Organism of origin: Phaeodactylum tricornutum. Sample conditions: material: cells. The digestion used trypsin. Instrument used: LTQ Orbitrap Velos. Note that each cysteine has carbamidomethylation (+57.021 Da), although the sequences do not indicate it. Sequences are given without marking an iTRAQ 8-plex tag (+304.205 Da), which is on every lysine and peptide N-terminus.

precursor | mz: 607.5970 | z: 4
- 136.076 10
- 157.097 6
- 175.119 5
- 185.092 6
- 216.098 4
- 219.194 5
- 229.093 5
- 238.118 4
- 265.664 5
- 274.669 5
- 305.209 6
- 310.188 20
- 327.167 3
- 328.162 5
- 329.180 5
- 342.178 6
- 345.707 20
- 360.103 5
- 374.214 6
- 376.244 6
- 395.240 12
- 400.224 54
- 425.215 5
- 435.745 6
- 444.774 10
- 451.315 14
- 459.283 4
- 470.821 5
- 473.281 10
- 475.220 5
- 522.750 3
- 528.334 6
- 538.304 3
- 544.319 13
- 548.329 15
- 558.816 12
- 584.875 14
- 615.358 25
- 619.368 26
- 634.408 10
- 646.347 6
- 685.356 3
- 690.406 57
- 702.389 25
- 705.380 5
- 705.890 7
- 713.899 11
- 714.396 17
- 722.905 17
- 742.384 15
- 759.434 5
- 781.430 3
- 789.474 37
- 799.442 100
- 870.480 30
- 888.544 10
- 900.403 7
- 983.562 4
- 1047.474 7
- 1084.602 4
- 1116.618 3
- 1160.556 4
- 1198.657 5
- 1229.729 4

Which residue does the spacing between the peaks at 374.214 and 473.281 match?
The distance between the peaks is 99.067, which fits the residue mass of valine (V), 99.068.

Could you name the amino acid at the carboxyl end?
R (arginine).

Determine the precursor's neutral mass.
2426.359 Da, where the mass equals 4 times (m/z − 1.00728).

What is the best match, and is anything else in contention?
ATAAAVVNNLNTLAPSAAVQAR (confident)

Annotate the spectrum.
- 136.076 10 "unknown"
- 157.097 6 "int PS-CO"
- 175.119 5 "y1"
- 185.092 6 "int PS"
- 216.098 4 "int NT"
- 219.194 5 "unknown"
- 229.093 5 "int NN"
- 238.118 4 "unknown"
- 265.664 5 "unknown"
- 274.669 5 "unknown"
- 305.209 6 "unknown"
- 310.188 20 "unknown"
- 327.167 3 "int APSA"
- 328.162 5 "int VNN"
- 329.180 5 "int LNT"
- 342.178 6 "int NNL"
- 345.707 20 "unknown"
- 360.103 5 "unknown"
- 374.214 6 "y3"
- 376.244 6 "b1"
- 395.240 12 "unknown"
- 400.224 54 "y8^2"
- 425.215 5 "unknown"
- 435.745 6 "y9^2"
- 444.774 10 "unknown"
- 451.315 14 "unknown"
- 459.283 4 "b2-H2O"
- 470.821 5 "unknown"
- 473.281 10 "y4"
- 475.220 5 "unknown"
- 522.750 3 "unknown"
- 528.334 6 "unknown"
- 538.304 3 "unknown"
- 544.319 13 "y5"
- 548.329 15 "b3"
- 558.816 12 "unknown"
- 584.875 14 "unknown"
- 615.358 25 "y6"
- 619.368 26 "b4"
- 634.408 10 "unknown"
- 646.347 6 "unknown"
- 685.356 3 "y7-NH3"
- 690.406 57 "b5"
- 702.389 25 "y7"
- 705.380 5 "unknown"
- 705.890 7 "unknown"
- 713.899 11 "unknown"
- 714.396 17 "unknown"
- 722.905 17 "unknown"
- 742.384 15 "unknown"
- 759.434 5 "unknown"
- 781.430 3 "y8-H2O"
- 789.474 37 "b6"
- 799.442 100 "y8"
- 870.480 30 "y9"
- 888.544 10 "b7"
- 900.403 7 "unknown"
- 983.562 4 "y10"
- 1047.474 7 "unknown"
- 1084.602 4 "y11"
- 1116.618 3 "b9"
- 1160.556 4 "unknown"
- 1198.657 5 "y12"
- 1229.729 4 "b10"

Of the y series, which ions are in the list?
y1, y3, y4, y5, y6, y7, y8, y9, y10, y11 and y12.

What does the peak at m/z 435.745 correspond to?
m/z 435.745 is assigned as y9^2, that is, the last 9 residues (APSAAVQAR), charge 2+.